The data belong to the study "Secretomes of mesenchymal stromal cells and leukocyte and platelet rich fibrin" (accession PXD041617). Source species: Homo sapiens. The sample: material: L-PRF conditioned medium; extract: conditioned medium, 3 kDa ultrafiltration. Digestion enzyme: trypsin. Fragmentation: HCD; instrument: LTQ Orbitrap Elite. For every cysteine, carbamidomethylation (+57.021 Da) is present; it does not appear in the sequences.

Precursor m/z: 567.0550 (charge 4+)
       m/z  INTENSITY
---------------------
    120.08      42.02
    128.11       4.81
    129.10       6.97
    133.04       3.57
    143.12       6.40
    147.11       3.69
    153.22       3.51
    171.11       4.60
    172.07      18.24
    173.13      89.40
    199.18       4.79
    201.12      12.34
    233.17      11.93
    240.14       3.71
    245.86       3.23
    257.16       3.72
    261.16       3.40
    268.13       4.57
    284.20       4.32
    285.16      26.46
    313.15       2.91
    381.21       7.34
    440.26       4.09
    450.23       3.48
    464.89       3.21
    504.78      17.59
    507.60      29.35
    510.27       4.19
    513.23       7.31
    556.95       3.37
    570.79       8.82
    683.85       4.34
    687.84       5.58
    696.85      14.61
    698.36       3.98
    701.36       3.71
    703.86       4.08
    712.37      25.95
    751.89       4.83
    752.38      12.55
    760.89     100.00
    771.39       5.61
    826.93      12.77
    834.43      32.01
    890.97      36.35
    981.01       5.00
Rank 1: SINGILFPGGSVDLRRSDYAK (90%)
Modified residues: none | Chemical formula: C100H161N29O31 | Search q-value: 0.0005 | From protein: Gamma-glutamyl hydrolase (GGH, Q92820) | Location: 89-109 | Organism: Homo sapiens
What each peak is: 120.08 is Imm-F, 129.10 is y1-H2O, 143.12 is GI-CO internal, 147.11 is y1, 171.11 is GI internal, 172.07 is NG internal, 173.13 is a2, 201.12 is b2, 233.17 is LF-CO internal, 261.16 is LF internal, 284.20 is GIL internal, 285.16 is ING internal, 381.21 is y3, 504.78 is y8++, 507.60 is y14+++, 513.23 is PGGSVD internal, 683.85 is y12++, 703.86 is y13-NH3++, 712.37 is y13++, 751.89 is y14-H2O++, 752.38 is y14-NH3++, 760.89 is y14++, 834.43 is y15++, 890.97 is y16++